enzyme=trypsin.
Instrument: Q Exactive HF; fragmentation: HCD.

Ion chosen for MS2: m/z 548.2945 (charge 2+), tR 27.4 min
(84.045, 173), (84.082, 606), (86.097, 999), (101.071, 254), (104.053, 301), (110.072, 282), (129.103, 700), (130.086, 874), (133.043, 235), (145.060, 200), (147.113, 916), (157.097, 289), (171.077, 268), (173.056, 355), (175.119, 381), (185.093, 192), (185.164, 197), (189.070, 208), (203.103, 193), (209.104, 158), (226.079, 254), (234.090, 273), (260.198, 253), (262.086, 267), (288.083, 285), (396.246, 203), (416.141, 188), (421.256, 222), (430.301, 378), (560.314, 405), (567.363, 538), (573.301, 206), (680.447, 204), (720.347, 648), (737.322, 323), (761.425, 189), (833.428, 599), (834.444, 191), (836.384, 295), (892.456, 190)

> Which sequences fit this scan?
DGDQIHAVIK, probability 99%

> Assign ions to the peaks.
147.11 = y1, 260.20 = y2, 430.30 = y4, 567.36 = y5, 680.45 = y6, 173.06 = b2, 288.08 = b3, 416.14 = b4, 737.32 = b7, 836.38 = b8, 129.10 = y1-H2O, 130.09 = y1-NH3, 396.25 = y7-NH3++, 145.06 = a2, 209.10 = HA internal, 421.26 = IHAV internal, 84.05 = immonium Q-NH3, 84.08 = immonium K-NH3, 86.10 = immonium L/I, 101.07 = immonium Q, 110.07 = immonium H

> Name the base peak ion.
The signal at m/z 86.097 corresponds to immonium L/I, namely the immonium ion of leucine or isoleucine.